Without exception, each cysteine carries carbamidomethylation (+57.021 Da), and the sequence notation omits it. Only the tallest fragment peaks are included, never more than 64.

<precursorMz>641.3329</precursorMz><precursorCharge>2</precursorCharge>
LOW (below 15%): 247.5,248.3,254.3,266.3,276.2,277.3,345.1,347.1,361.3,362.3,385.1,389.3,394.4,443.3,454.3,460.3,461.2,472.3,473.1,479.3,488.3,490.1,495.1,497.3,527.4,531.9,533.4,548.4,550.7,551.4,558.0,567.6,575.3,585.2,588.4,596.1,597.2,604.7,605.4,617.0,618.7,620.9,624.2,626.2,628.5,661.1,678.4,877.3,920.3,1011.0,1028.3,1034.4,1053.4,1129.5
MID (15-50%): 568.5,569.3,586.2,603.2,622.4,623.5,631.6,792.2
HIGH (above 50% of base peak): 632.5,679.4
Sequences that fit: {"CSNQLPQSITK[Label:13C(6)]": 0.99}
Error: +1.7 ppm
Bonds covered: 6 of 10
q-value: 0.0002
Protein: Fibrillin-1 (Fbn1, Q61554)
Location: 345-355
Organism: Mus musculus
Measured neutral mass: 1280.651 Da
Order taken from the database: C1-S2, N3-Q4, P6-Q7, S8-I9
Fragment ions:
679.4  y(6)
632.5  parent-18^2
792.2  y(7)
586.2  b(5)-17
603.2  b(5)
1034.4  y(9)
490.1  b(4)
1028.3  b(9)
454.3  y(4)
585.2  b(5)-18
473.1  b(4)-17
1129.5  b(10)

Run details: Origin (species): Mus musculus. Sample conditions: strain: TtT/GF; material: cultured cells; silac mix: vehicle (light) and SB431542 TGFβ receptor I inhibitor (heavy); fraction: fraction 19. Proteins were cut into peptides with trypsin. MS/MS acquired on LTQ Orbitrap. Fragment masses are of low resolution, good to about 0.5 m/z.